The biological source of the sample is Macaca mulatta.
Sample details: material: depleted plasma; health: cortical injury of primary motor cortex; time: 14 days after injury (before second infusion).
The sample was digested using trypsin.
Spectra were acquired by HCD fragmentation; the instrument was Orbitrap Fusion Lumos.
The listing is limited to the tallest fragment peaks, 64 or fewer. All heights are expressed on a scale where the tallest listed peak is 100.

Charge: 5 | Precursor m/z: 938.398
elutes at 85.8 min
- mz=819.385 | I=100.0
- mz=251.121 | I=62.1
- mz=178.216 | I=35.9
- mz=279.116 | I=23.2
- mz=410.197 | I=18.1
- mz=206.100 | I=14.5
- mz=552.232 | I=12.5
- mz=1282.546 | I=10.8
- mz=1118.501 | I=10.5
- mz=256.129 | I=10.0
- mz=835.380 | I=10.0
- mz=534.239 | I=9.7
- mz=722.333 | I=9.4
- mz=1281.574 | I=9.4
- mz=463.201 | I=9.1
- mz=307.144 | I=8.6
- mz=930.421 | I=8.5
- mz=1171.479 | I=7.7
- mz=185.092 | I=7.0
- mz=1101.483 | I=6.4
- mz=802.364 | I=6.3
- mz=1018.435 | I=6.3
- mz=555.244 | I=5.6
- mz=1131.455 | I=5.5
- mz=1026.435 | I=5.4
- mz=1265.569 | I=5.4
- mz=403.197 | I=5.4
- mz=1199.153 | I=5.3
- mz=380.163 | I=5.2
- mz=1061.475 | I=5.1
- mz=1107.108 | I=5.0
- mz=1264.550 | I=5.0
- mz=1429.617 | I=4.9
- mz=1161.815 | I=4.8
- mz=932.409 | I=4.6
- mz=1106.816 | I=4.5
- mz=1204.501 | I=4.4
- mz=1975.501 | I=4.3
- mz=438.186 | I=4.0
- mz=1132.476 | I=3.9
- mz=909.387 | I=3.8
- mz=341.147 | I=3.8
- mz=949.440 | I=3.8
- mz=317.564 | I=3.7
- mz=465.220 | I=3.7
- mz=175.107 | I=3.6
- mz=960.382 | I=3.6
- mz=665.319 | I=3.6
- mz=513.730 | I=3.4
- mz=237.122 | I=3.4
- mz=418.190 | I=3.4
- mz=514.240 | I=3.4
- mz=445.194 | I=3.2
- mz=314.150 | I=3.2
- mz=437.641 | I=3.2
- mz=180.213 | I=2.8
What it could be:
* MFTTAPDQVDKEDEDFQESNKMHSM[Oxidation]NGFMYGNQPGLNMC[Carbamidomethyl]K	tentative, 40%
* MFTTAPDQVDKEDEDFQESNKM[Oxidation]HSMNGFMYGNQPGLNMC[Carbamidomethyl]K	speculative, 35%
* MFTTAPDQVDKEDEDFQESNKMHSMNGFM[Oxidation]YGNQPGLNMC[Carbamidomethyl]K	speculative, 15%
Too few site-determining ions to place the modification firmly.
Annotated peaks (top candidate):
- a_2, 251.121
- b_2, 279.116
- y_2, 307.144
- int. PDQ, 341.147
- b_3, 380.163
- y_7(2+), 410.197
- y_3, 438.186
- b_4-18, 463.201
- b_5-18, 534.239
- y_4, 552.232
- int. PDQVD, 555.244
- y_5, 665.319
- y_6, 722.333
- y_7-17, 802.364
- y_7, 819.385
- y_8-17, 930.421
- y_9, 1061.475
- y_10-17, 1101.483
- y_10, 1118.501
- y_11-17, 1264.550
- y_11, 1281.574